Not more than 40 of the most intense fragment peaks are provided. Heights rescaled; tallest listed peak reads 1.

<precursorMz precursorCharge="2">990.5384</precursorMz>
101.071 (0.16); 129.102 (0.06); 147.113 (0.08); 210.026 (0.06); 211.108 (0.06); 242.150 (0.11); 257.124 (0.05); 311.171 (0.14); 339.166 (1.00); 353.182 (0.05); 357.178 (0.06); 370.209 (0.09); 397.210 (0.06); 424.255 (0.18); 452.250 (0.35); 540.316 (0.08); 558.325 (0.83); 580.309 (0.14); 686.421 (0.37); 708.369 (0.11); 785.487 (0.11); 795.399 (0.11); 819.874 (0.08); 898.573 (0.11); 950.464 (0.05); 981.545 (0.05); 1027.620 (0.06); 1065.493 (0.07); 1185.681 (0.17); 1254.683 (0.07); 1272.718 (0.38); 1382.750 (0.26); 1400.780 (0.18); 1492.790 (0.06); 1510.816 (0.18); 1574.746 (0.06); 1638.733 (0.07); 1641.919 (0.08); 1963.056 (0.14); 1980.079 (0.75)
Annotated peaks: {"147.113": "y1 +K", "558.325": "y6", "686.421": "y7 +K", "785.487": "y8 +V", "898.573": "y9 +L", "1027.620": "y10 +E", "129.102": "y1-H2O", "540.316": "y6-H2O", "101.071": "immonium Q"}
Interpretation: PVQM[+15.9949]QQPGAELVKPGASVK
Confidence in the match: favoured, 65%
Other candidates: DVQLQQSGPELVKPGASVK (outside chance, 20%); something unlisted (outside chance, 15%)
Different peptides fit this precursor.
Neutral mass: 1979.062 Da

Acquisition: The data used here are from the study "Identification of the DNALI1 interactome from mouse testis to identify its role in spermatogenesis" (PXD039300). Sample organism: Mus musculus. Recorded for this sample: material: testis; genotype: Dnali1 knockout; treatment: anti-DNALI1 immunoprecipitation; extract: anti-DNALI1 immunoprecipitate; method: Orbitrap Fusion HCD DDA. Proteolytic enzyme: trypsin. Fragment peaks have been charge-reduced to 1+ wherever their charge could be determined.